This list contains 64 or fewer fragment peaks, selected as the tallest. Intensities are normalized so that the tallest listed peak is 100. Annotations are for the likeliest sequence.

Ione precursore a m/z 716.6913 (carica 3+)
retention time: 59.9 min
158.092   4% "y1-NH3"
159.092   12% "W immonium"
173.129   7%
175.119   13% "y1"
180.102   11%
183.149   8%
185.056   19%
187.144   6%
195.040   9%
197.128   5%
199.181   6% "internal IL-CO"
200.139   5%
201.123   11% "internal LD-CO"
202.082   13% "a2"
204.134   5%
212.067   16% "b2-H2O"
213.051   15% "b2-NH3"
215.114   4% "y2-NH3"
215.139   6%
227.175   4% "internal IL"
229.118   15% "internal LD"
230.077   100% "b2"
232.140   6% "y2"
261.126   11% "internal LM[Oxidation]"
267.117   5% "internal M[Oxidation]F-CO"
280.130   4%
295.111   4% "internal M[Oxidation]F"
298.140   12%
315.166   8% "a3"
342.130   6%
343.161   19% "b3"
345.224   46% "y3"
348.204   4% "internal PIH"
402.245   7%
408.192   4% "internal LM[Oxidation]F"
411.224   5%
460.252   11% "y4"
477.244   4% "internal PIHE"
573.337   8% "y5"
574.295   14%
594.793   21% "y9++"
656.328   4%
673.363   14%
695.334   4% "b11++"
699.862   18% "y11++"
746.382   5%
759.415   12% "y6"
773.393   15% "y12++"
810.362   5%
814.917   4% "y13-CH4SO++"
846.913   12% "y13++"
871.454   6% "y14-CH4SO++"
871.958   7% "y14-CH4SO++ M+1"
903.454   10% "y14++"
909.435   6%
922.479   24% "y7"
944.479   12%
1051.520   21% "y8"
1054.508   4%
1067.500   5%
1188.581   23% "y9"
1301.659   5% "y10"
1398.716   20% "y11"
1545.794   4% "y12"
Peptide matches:
1. DNILM[Oxidation]FPIHEYWLDIGR, probability 0.99
PTMs: oxidation on M5
Chemical formula: C100H146N24O27S
Theoretical neutral mass: 2147.0510 Da
Organism: Aliivibrio salmonicida
Precursor neutral mass: 2147.052 Da

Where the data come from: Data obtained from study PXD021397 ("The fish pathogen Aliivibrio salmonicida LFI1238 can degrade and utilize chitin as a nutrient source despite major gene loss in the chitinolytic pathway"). Sample species: Aliivibrio salmonicida LFI1238. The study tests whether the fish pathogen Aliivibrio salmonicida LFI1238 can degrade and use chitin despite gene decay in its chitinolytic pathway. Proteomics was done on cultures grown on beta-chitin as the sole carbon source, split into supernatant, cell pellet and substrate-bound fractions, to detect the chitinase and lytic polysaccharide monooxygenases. Protease: trypsin. Instrument: Q Exactive; fragmentation: HCD.